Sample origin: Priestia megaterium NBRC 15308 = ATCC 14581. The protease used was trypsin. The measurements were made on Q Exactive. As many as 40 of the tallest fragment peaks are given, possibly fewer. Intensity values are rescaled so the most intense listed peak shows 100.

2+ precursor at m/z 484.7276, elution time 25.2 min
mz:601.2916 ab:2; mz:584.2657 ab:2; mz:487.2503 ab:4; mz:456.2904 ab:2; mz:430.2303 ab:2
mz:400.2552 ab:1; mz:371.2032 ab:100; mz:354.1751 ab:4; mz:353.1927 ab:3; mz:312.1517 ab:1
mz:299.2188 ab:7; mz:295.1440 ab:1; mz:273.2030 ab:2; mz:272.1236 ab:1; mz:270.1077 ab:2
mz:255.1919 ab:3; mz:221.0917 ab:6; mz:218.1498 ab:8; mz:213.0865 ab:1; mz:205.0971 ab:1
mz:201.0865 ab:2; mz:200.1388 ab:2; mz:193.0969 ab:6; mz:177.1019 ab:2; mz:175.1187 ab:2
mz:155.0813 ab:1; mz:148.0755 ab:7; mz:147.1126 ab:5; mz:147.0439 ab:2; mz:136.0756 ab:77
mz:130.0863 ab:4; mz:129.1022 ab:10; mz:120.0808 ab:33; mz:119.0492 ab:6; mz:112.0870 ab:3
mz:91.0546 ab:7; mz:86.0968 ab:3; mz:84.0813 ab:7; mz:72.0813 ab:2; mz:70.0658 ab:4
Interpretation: YGFNGPDAK
Reliability: very strong, 99%
Other candidates: none found
PTMs: none
Theoretical neutral mass: 967.4399 Da
Precursor mass error: +0.7 ppm
Share of listed intensity explained: 53%
Bond coverage: 6 of 8
Precursor neutral mass: 967.441 Da
Order not shown by the fragments: Y1-G2, P6-D7
Annotation: Imm-P (70.0658); Imm-K-NH3 (84.0813); Imm-F (120.0808); y1-H2O (129.1022); y1-NH3 (130.0863); Imm-Y (136.0756); y1 (147.1126); internal GP (155.0813); internal GF-CO (177.1019); a2 (193.0969); y2-H2O (200.1388); internal GF (205.0971); internal PD (213.0865); y2 (218.1498); b2 (221.0917); internal GPD (270.1077); y4 (430.2303); y5 (487.2503); y6-NH3 (584.2657); y6 (601.2916)